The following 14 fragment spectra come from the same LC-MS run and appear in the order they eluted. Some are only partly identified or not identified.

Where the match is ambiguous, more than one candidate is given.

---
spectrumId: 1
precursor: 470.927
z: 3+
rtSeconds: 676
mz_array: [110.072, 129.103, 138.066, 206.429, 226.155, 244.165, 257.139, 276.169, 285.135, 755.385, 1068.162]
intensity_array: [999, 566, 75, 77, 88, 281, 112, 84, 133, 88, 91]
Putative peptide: HFDKVQHFKPK (confidence 90%)
Chemical formula: C67H99N19O15 | Monoisotopic mass: 1409.7568 Da | Share of listed intensity explained: 91%
Peak labels: 110.072 is imm. H; 129.103 is y1-H2O; 226.155 is y2-H2O; 244.165 is y2; 257.139 is a2; 276.169 is internal FK; 285.135 is b2; 755.385 is b6

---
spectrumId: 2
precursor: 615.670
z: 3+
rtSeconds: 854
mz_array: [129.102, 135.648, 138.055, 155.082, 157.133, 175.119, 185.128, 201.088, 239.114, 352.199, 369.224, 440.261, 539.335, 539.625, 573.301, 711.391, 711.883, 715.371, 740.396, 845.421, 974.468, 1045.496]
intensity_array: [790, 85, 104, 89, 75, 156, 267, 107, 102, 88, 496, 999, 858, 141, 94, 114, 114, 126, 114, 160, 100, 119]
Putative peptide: KTHGPVLSEDNKVAPPR (confidence 90%)
Chemical formula: C80H133N25O25 | Monoisotopic mass: 1843.9904 Da | Share of listed intensity explained: 55%
Peak labels: 155.082 is internal GP; 175.119 is y1; 239.114 is internal TH; 352.199 is y3-NH3; 369.224 is y3; 440.261 is y4; 539.335 is y5; 711.391 is y13^2+

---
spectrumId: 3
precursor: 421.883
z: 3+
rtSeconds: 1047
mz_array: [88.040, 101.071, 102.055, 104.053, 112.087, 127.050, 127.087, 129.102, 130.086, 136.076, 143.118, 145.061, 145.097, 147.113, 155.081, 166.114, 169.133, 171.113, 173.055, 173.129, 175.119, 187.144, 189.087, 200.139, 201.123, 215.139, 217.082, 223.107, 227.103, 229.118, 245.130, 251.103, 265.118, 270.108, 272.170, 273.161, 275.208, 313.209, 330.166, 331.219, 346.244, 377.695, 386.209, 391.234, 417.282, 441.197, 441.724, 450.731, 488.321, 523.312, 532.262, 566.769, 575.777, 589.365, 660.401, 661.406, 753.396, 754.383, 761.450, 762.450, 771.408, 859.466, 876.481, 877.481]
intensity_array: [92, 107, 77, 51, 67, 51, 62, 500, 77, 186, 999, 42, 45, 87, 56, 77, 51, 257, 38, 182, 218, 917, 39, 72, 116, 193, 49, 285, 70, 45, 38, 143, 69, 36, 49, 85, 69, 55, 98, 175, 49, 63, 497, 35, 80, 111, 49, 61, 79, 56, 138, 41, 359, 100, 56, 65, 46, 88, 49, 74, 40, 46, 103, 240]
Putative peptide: ISYEPEVDRR (confidence 99%)
Chemical formula: C54H86N16O19 | Monoisotopic mass: 1262.6255 Da | Share of listed intensity explained: 33%
Peak labels: 88.040 is imm. D; 102.055 is imm. E; 112.087 is imm. R-NH3; 136.076 is imm. Y; 166.114 is y2^2+; 173.129 is a2; 175.119 is y1; 201.123 is b2; 273.161 is y4^2+; 313.209 is y2-H2O; 331.219 is y2; 377.695 is y6-NH3^2+; 386.209 is y6^2+; 441.197 is internal PEVD; 441.724 is y7-H2O^2+; 450.731 is y7^2+; 532.262 is y8^2+; 566.769 is y9-H2O^2+; 575.777 is y9^2+; 753.396 is y6-H2O; 754.383 is y6-NH3; 771.408 is y6
Looks chimeric with: AVTLDTATAAAKK, 3+, precursor 420.91. Ions: 147.113 is y1; 171.113 is b2; 275.208 is y2; 346.244 is y3; 417.282 is y4; 488.321 is y5; 589.365 is y6; 660.401 is y7; 761.450 is y8; 876.481 is y9

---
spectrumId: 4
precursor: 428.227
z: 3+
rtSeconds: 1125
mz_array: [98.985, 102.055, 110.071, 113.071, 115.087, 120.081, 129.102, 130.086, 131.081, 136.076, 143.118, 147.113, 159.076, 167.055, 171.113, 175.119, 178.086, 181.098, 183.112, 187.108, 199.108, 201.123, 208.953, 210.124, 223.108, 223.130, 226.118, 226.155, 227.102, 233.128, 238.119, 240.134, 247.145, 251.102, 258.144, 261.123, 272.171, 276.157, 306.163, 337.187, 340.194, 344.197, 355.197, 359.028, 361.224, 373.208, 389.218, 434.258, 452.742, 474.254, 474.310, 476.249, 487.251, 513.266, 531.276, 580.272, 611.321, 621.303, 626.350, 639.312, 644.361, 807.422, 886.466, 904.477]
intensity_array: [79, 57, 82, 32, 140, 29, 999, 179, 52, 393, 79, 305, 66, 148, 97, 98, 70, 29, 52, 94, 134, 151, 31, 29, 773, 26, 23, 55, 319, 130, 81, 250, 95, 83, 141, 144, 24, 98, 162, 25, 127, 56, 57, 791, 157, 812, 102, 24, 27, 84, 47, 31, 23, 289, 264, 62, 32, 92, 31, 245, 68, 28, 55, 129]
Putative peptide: SYKPYLGTPEK (confidence 99%)
Chemical formula: C60H91N13O18 | Monoisotopic mass: 1281.6605 Da | Share of listed intensity explained: 69%
Peak labels: 102.055 is imm. E; 129.102 is y1-H2O; 130.086 is y1-NH3; 131.081 is internal GT-CO; 136.076 is imm. Y; 143.118 is internal LG-CO; 147.113 is y1; 159.076 is internal GT; 171.113 is internal LG; 181.098 is b3-H2O^2+; 187.108 is y3^2+; 199.108 is internal TP; 223.108 is a2; 226.155 is internal KP; 227.102 is internal PE; 233.128 is internal PY-CO; 251.102 is b2; 258.144 is y2-H2O; 261.123 is internal PY; 276.157 is y2; 355.197 is y3-H2O; 373.208 is y3; 389.218 is internal YKP; 452.742 is y8^2+; 474.254 is y4; 476.249 is b4; 513.266 is y5-H2O; 531.276 is y5; 611.321 is a5; 621.303 is b5-H2O; 626.350 is y6-H2O; 639.312 is b5; 644.361 is y6; 807.422 is y7; 886.466 is y8-H2O; 904.477 is y8

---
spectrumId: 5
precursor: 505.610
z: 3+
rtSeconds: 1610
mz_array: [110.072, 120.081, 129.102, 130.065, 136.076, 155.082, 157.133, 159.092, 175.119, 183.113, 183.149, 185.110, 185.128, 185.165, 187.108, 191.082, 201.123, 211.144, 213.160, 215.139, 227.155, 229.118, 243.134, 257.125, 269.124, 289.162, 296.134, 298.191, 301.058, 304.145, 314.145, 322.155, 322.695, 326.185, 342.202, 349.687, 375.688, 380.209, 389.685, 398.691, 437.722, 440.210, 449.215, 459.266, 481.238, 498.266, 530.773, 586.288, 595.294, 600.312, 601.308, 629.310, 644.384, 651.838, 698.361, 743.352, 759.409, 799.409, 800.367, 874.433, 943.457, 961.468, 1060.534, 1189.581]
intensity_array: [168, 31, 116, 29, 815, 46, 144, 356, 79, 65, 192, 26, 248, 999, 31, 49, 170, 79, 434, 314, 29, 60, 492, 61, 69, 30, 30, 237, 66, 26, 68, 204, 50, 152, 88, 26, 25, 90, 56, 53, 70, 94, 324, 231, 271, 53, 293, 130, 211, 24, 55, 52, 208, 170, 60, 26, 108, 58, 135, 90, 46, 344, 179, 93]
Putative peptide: IVIEVSDDGKGINR (confidence 99%)
Chemical formula: C64H111N19O23 | Monoisotopic mass: 1513.8100 Da | Share of listed intensity explained: 55%
Peak labels: 175.119 is y1; 185.165 is a2; 187.108 is internal VS; 201.123 is internal EV-CO; 213.160 is b2; 215.139 is internal IE-CO; 229.118 is internal EV; 243.134 is internal IE; 289.162 is y2; 322.695 is y6^2+; 342.202 is internal VIE; 380.209 is y7^2+; 437.722 is y8^2+; 459.266 is y4; 481.238 is y9^2+; 530.773 is y10^2+; 586.288 is y11-H2O^2+; 595.294 is y11^2+; 644.384 is y6; 651.838 is y12^2+; 759.409 is y7; 874.433 is y8; 943.457 is y9-H2O; 961.468 is y9; 1060.534 is y10; 1189.581 is y11

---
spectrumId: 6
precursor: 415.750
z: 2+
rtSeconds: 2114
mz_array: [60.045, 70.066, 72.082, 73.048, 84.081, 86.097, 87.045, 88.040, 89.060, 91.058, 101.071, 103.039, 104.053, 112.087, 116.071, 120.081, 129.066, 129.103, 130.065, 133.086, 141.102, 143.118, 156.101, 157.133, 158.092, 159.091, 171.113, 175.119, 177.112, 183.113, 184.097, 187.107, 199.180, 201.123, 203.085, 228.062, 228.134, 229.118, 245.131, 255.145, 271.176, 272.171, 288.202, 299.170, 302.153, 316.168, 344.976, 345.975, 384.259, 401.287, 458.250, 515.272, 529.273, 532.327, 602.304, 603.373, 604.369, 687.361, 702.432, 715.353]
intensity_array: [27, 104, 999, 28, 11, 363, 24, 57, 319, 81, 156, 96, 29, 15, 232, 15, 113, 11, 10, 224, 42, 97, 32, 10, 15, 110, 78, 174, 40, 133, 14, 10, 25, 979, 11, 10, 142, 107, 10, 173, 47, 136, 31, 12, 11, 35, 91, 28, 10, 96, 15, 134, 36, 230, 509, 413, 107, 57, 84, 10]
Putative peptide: GAVAMLIR (confidence 99%)
Chemical formula: C36H67N11O9S | Monoisotopic mass: 829.4844 Da | Share of listed intensity explained: 38%
Peak labels: 72.082 is imm. V; 86.097 is imm. L/I; 101.071 is a2; 104.053 is imm. M; 112.087 is imm. R-NH3; 129.066 is b2; 143.118 is internal AV-CO; 158.092 is y1-NH3; 171.113 is internal AV; 175.119 is y1; 203.085 is internal AM; 228.134 is b3; 245.131 is internal ML; 271.176 is y2-NH3; 288.202 is y2; 299.170 is b4; 302.153 is internal VAM; 316.168 is internal AML; 384.259 is y3-NH3; 401.287 is y3; 532.327 is y4; 702.432 is y6

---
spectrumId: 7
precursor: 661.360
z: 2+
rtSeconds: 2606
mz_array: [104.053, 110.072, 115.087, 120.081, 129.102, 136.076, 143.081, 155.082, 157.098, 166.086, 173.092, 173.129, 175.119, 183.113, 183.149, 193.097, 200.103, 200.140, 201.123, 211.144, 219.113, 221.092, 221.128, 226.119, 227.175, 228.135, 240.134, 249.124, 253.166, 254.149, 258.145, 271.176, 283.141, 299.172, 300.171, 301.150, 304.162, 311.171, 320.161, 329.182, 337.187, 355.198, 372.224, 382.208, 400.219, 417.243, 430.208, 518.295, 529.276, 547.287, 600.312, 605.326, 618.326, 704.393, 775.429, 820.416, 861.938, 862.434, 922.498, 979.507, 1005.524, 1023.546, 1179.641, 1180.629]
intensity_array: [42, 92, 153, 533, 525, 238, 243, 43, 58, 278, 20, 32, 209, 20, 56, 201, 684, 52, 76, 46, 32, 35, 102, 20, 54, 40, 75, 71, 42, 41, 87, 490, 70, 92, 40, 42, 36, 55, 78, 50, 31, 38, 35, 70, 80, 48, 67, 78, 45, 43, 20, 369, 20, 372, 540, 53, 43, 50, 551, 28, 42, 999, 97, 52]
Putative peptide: AAGVTFAVSTLER (confidence 99%)
Chemical formula: C58H96N16O19 | Monoisotopic mass: 1320.7038 Da | Share of listed intensity explained: 79%
Peak labels: 115.087 is a2; 120.081 is imm. F; 129.102 is internal GV-CO; 143.081 is b2; 157.098 is internal GV; 173.129 is internal VT-CO; 175.119 is y1; 183.113 is internal VT-H2O; 200.103 is b3; 201.123 is internal VT; 219.113 is internal FA; 221.128 is internal TF-CO; 228.135 is internal AGV; 240.134 is internal GVT-H2O; 249.124 is internal TF; 258.145 is internal GVT; 271.176 is a4; 299.172 is b4; 304.162 is y2; 320.161 is internal TFA; 329.182 is internal AGVT; 372.224 is a5; 382.208 is b5-H2O; 400.219 is b5; 417.243 is y3; 518.295 is y4; 529.276 is b6-H2O; 547.287 is b6; 600.312 is b7-H2O; 605.326 is y5; 618.326 is b7; 704.393 is y6; 775.429 is y7; 922.498 is y8; 1023.546 is y9; 1179.641 is y11

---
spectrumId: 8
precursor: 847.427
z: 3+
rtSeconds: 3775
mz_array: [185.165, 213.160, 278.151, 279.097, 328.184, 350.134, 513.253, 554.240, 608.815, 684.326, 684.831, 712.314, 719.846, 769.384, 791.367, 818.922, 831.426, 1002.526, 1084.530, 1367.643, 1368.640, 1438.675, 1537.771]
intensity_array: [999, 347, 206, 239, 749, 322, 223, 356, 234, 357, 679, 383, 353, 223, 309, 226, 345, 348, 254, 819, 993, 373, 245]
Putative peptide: VLDYADNLVVAPWGHVIVC[Carbamidomethyl]EDR (confidence 90%)
Chemical formula: C114H174N30O34S | Monoisotopic mass: 2539.2529 Da | Share of listed intensity explained: 71%
Peak labels: 185.165 is a2; 213.160 is b2; 279.097 is internal DY; 328.184 is b3; 350.134 is internal DYA; 684.326 is y11^2+; 719.846 is y12^2+; 769.384 is y13^2+; 791.367 is b7; 818.922 is y14^2+; 1084.530 is y9; 1367.643 is y11; 1368.640 is y11 isotope; 1438.675 is y12; 1537.771 is y13

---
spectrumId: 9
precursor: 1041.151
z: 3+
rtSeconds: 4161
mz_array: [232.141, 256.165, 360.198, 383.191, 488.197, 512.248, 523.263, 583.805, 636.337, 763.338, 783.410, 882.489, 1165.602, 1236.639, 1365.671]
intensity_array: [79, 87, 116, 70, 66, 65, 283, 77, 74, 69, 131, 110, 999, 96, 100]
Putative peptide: AIAAGASTAMMGSMFAGTEEAPGEVFLYQGR (confidence 90%)
Chemical formula: C135H209N35O44S3 | Monoisotopic mass: 3120.4355 Da | Share of listed intensity explained: 86%
Peak labels: 232.141 is y2; 256.165 is b3; 360.198 is y3; 383.191 is internal PGEV; 523.263 is y4; 783.410 is y6; 882.489 is y7; 1165.602 is y10; 1236.639 is y11; 1365.671 is y12

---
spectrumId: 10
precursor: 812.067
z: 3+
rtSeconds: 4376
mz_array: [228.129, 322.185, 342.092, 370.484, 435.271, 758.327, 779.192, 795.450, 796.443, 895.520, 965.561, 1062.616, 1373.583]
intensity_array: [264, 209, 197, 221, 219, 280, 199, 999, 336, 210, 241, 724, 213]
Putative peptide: LDGHFGMIAAEDDPAVFNVLFR (confidence 90%)
Chemical formula: C111H164N28O32S | Monoisotopic mass: 2433.1787 Da | Share of listed intensity explained: 62%
Peak labels: 322.185 is y2; 435.271 is y3; 758.327 is b7; 795.450 is y6; 965.561 is y8; 1062.616 is y9

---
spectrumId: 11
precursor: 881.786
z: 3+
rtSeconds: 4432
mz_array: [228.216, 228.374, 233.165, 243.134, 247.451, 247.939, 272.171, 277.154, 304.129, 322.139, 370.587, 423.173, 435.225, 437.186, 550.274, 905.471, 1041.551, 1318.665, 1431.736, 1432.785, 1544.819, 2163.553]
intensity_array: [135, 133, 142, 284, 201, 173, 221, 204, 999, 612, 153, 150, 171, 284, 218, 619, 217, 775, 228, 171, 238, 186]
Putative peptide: SSFLEVC[Carbamidomethyl]YLLLNGELPKADEFAK (confidence 90%)
Chemical formula: C121H187N27O37S | Monoisotopic mass: 2642.3302 Da | Share of listed intensity explained: 68%
Peak labels: 243.134 is internal LE; 277.154 is internal YL; 304.129 is b3-H2O; 322.139 is b3; 435.225 is b4; 437.186 is internal C[Carbamidomethyl]YL; 905.471 is y8; 1318.665 is y12; 1431.736 is y13; 1544.819 is y14

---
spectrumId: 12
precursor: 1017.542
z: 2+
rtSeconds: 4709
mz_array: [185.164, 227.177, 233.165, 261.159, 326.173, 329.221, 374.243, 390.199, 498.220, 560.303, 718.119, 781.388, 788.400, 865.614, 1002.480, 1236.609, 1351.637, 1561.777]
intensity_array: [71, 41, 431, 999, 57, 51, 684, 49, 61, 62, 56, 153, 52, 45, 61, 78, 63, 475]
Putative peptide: FILVPLDGDLYLDAVADGK (confidence 90%)
Chemical formula: C95H148N20O29 | Monoisotopic mass: 2033.0721 Da | Share of listed intensity explained: 90%
Peak labels: 227.177 is internal IL; 233.165 is a2; 261.159 is b2; 326.173 is internal PLD; 374.243 is b3; 390.199 is y4; 498.220 is internal PLDGD; 560.303 is y6; 781.388 is y15^2+; 1236.609 is y12; 1351.637 is y13; 1561.777 is y15

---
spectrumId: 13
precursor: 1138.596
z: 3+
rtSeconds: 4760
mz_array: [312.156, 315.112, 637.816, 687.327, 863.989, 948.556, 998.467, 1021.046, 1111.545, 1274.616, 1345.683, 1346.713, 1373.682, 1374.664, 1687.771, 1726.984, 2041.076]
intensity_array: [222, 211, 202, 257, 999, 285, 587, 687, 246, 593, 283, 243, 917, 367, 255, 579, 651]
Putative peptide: GC[Carbamidomethyl]DRVVPVDIYVPGC[Carbamidomethyl]PPTAEALVYGVLQLQK (confidence 60%); else anything else (confidence 40%)
Peak labels: 312.156 is internal PVD; 315.112 is internal PGC[Carbamidomethyl]; 637.816 is b11^2+; 687.327 is b6; 863.989 is y16^2+; 948.556 is y8; 998.467 is b9; 1021.046 is y19^2+; 1111.545 is b10; 1274.616 is b11; 1345.683 is a12; 1373.682 is b12; 1687.771 is b15; 1726.984 is y16; 2041.076 is y19

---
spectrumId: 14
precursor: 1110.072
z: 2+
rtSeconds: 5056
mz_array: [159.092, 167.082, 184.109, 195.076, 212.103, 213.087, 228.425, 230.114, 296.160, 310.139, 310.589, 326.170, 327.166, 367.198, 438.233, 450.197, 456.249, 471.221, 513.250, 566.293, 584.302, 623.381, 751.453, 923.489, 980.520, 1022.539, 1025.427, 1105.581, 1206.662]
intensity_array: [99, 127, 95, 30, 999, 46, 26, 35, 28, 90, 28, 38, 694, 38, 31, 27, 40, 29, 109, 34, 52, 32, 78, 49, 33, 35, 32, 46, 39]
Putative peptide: EALAAQPLDALLQGDVTWPNP (confidence 90%)
Chemical formula: C100H155N25O32 | Monoisotopic mass: 2218.1270 Da | Share of listed intensity explained: 80%
Peak labels: 159.092 is imm. W; 212.103 is y2-H2O; 213.087 is y2-NH3; 230.114 is y2; 296.160 is b3-H2O; 310.139 is y3-NH3; 326.170 is internal PLD; 327.166 is y3; 367.198 is b4-H2O; 438.233 is b5-H2O; 456.249 is b5; 513.250 is y4; 566.293 is b6-H2O; 584.302 is b6; 623.381 is internal PLDALL; 980.520 is b10; 1206.662 is b12

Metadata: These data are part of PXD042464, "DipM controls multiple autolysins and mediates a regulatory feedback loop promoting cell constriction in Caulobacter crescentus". The sample material stems from Caulobacter vibrioides. The sample: strain: NA1000 derivative; material: cells; extract: anti-FLAG co-immunoprecipitation after formaldehyde crosslinking. The protein sample was treated with trypsin for digestion. Spectra were acquired by HCD fragmentation; the instrument was Q Exactive Plus.